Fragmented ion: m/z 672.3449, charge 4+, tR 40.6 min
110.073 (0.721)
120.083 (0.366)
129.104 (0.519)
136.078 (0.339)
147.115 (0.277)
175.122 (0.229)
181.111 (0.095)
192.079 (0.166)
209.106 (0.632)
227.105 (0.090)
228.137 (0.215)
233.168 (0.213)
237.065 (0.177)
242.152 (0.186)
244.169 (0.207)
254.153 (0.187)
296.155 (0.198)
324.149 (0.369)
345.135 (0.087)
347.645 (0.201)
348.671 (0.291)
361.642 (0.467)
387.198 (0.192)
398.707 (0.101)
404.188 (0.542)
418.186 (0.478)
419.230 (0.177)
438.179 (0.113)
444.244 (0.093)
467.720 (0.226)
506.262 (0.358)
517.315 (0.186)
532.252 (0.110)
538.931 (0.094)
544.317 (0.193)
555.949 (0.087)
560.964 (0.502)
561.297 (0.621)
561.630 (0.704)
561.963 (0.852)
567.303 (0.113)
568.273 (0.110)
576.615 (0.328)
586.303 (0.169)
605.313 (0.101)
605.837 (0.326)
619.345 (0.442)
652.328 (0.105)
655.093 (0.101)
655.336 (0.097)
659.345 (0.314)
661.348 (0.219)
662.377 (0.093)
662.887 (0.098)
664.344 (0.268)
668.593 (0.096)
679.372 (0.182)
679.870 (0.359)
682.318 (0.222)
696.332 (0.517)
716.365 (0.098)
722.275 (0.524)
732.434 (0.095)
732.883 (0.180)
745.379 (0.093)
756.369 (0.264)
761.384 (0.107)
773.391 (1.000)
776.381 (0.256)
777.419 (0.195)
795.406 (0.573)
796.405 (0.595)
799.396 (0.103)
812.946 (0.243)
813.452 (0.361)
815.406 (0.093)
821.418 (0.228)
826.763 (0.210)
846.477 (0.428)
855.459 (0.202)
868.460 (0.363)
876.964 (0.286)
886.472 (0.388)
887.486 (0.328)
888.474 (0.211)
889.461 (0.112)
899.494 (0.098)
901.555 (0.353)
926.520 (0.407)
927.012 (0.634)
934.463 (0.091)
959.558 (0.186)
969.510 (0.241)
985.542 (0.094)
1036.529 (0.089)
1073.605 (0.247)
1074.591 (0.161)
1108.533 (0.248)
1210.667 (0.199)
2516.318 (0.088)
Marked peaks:
147.115  y1 +K
419.230  y4 +SNA
506.262  y5 +S
619.345  y6 +I
732.434  y7 +I
846.477  y8 +N
959.558  y9 +I
1073.605  y10 +N
1210.667  y11 +H
605.837  y11^2
662.377  y12^2 +I
777.419  y14^2 +TE
812.946  y15^2 +A
876.964  y16^2 +Q
926.520  y17^2 +V
826.763  y22^3
209.106  b2 +AH
438.179  b4 +ND
722.275  b6 +M[+15.9949]H
361.642  b6^2
418.186  b7^2 +I
467.720  b8^2 +V
682.318  b12^2
576.615  b15^3 +IHN
652.328  b17^3 +IN
129.104  y1-H2O
868.460  y16-NH3^2
181.111  a2
110.073  imm. H
813.452  y15^2 isotope
Suggested sequence: AHNDM[+15.9949]HIVQATEIHNINIISSNAK
ID confidence: 0.99
Elemental formula: C113H184N36O38S; Theoretical neutral mass: 2685.3293 Da; Precursor mass error: +7.9 ppm; Cleavages seen: 17 of 23; Source protein: Outer kinetochore KNL1 complex subunit KNL1 (KNL1, Q8NG31); Protein positions: 1619-1642; Species: Homo sapiens; Order taken from the database: A1-H2, N3-D4, M5-H6, T11-E12, S21-A23

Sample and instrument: The sample was sourced from Homo sapiens. Proteins were cut into peptides with trypsin. The experiment used HCD for fragmentation.